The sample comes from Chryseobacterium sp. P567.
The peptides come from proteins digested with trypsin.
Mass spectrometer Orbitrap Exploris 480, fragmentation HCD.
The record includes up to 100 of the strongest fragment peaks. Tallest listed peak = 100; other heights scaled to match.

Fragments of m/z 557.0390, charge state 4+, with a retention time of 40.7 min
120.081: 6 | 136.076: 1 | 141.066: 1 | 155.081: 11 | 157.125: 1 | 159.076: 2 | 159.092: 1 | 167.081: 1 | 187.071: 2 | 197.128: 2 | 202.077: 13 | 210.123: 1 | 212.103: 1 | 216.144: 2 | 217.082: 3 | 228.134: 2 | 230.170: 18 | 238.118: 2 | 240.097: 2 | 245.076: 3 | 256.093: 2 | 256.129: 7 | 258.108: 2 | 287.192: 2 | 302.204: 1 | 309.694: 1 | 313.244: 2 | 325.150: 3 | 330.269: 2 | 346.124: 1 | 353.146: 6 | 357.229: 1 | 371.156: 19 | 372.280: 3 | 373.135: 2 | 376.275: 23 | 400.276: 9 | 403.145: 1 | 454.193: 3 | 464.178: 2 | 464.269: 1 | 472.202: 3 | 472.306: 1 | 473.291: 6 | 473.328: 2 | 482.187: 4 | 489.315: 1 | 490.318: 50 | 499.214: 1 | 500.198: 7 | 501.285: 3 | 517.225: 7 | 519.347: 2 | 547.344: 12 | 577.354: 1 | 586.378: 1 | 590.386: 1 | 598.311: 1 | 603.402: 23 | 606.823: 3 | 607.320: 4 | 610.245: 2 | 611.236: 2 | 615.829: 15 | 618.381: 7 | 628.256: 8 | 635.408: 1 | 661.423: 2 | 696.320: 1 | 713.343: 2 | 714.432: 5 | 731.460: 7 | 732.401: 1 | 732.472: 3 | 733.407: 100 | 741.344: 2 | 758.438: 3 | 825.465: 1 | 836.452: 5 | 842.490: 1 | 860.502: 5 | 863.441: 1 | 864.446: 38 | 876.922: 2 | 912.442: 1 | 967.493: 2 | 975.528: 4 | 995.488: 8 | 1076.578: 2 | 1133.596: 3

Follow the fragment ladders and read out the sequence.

Precursor m/z 557.0390 at 4+ works out to 2224.127 Da neutral mass.

The y ladder begins at 19.018 (water plus a proton) and is read from the C-terminus:
y1 376.275: +357.257 = K(+229.16)
y2 490.318: +114.043 = N
y3 603.402: +113.084 = L/I
y4 731.460: +128.058 = Q
y5 860.502: +129.042 = E
y6 975.528: +115.026 = D
y7 1076.578: +101.050 = T
y8 1133.596: +57.018 = G
What is left from the last y ion to MH+: 1091.54 = a gap, left open

Take a proton (1.007) as the start and read the b series from the N-terminus:
b1 287.192: +286.185 = G with the terminal +229.16
b2 400.276: +113.084 = L/I
b3 547.344: +147.068 = F
b4 618.381: +71.037 = A
b5 733.407: +115.026 = D
b6 864.446: +131.039 = M
b7 995.488: +131.042 = M

Across the two ladders, b 995.488 to the complement of y 1133.596: 97.06 = P

For the matched peptide, [TMT6plex]-GLFADMMPGTDEQLNK[TMT6plex], the calculated mass is 2224.127 Da. The steps do not tell L from I, so the letters chosen there are not shown by the ladders.

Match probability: 0.99
What each peak is:
* 120.08 = immonium F
* 141.07 = internal-GT-H2O
* 155.08 = internal-PG
* 159.08 = internal-GT
* 187.07 = internal-AD
* 217.08 = internal-TD
* 228.13 = internal-LN
* 230.17 = cleaved tag
* 238.12 = internal-PGT-H2O
* 240.10 = internal-EQ-H2O
* 245.08 = internal-DE
* 256.13 = internal-PGT
* 258.11 = internal-EQ
* 287.19 = b1
* 302.20 = y3 2+
* 346.12 = internal-TDE
* 371.16 = internal-PGTD
* 372.28 = a2
* 373.14 = internal-DEQ
* 376.28 = y1
* 400.28 = b2
* 403.15 = internal-GTDE
* 472.31 = y2-H2O
* 473.29 = y2-NH3
* 490.32 = y2
* 500.20 = internal-PGTDE
* 519.35 = a3
* 547.34 = b3
* 586.38 = y3-NH3
* 590.39 = a4
* 603.40 = y3
* 606.82 = y9-H2O 2+
* 607.32 = y9-NH3 2+
* 615.83 = y9 2+
* 618.38 = b4
* 628.26 = internal-PGTDEQ
* 714.43 = y4-NH3
* 731.46 = y4
* 733.41 = b5
* 836.45 = a6
* 842.49 = y5-H2O
* 860.50 = y5
* 864.45 = b6
* 967.49 = a7
* 975.53 = y6
* 995.49 = b7
* 1076.58 = y7
* 1133.60 = y8